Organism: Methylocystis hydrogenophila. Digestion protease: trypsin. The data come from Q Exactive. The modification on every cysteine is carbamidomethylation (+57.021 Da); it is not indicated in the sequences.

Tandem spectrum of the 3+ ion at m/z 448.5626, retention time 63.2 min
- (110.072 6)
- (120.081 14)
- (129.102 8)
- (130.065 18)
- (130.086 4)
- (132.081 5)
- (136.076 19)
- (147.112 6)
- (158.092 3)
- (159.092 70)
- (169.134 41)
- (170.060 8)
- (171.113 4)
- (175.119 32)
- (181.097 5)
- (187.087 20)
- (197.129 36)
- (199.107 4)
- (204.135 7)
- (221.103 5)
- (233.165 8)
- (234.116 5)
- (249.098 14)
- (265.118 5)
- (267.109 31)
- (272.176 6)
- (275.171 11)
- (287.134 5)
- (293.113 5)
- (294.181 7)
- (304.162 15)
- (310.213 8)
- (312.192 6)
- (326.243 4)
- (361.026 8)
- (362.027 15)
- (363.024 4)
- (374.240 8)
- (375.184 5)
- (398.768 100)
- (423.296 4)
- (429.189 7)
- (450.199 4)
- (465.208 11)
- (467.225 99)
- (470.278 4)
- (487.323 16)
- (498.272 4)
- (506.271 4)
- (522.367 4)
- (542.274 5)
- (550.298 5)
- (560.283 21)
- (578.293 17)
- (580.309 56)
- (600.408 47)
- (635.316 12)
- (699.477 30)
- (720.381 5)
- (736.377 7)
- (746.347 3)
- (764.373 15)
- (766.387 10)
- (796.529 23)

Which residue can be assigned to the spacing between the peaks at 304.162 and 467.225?
The gap comes to 163.063. The residue that fits is tyrosine (Y), residue mass 163.063.

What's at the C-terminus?
It is arginine (R).

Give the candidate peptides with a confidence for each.
* EHPTLWIYER (0.99)

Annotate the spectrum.
imm H 110.07 | imm Y 136.08 | y1-NH3 158.09 | imm W 159.09 | internal PT-CO 171.11 | y1 175.12 | internal PT-H2O 181.10 | internal PT 199.11 | y3++ 234.12 | b2-H2O 249.10 | internal YE-CO 265.12 | b2 267.11 | y2-NH3 287.13 | internal YE 293.11 | internal PTL-H2O 294.18 | y2 304.16 | internal PTL 312.19 | y5-NH3++ 375.18 | y3-NH3 450.20 | b4 465.21 | y3 467.23 | internal PTLW 498.27 | a5 550.30 | b5-H2O 560.28 | b5 578.29 | y4 580.31 | a6 736.38 | b6 764.37 | y5 766.39
Another precursor seems to contribute: VPVLLVAGK (2+), giving y1 147.11 | b2 197.13 | y2 204.14 | y3 275.17 | y4 374.24 | y5 487.32 | b5 522.37 | y6 600.41 | y7 699.48 | y8 796.53